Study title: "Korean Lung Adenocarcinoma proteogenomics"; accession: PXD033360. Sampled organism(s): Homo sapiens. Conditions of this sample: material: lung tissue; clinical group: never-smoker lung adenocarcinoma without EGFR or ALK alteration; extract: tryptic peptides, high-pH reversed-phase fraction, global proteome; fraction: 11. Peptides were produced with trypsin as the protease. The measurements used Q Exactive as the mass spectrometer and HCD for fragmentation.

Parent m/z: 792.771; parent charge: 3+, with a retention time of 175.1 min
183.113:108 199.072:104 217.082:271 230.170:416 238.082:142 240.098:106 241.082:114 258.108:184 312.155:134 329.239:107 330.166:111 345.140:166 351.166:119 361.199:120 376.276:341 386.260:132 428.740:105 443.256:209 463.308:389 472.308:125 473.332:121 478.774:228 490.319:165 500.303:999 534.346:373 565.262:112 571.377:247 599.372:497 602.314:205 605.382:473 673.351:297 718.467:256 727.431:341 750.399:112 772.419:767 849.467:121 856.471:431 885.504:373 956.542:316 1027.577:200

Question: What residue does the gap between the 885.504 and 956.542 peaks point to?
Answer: That is a gap of 71.038, so it matches alanine (A) (residue mass 71.037).

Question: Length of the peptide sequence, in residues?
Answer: 20 residues.

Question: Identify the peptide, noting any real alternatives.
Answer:
1. (tmt)-WADAVIAAGGDGTMLLAASK(tmt) (99%)

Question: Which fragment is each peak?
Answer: 230.170 cleaved tag | 258.108 ADA internal | 376.276 y1+ | 463.308 y2+ | 534.346 y3+ | 602.314 b3+ | 605.382 y4+ | 673.351 b4+ | 718.467 y5+ | 772.419 b5+ | 885.504 b6+ | 956.542 b7+ | 1027.577 b8+

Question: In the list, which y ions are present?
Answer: y1, y2, y3, y4 and y5.

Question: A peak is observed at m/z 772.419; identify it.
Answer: For m/z 772.419, the assignment is b5+: the first 5 residues (WADAV), charge 1+.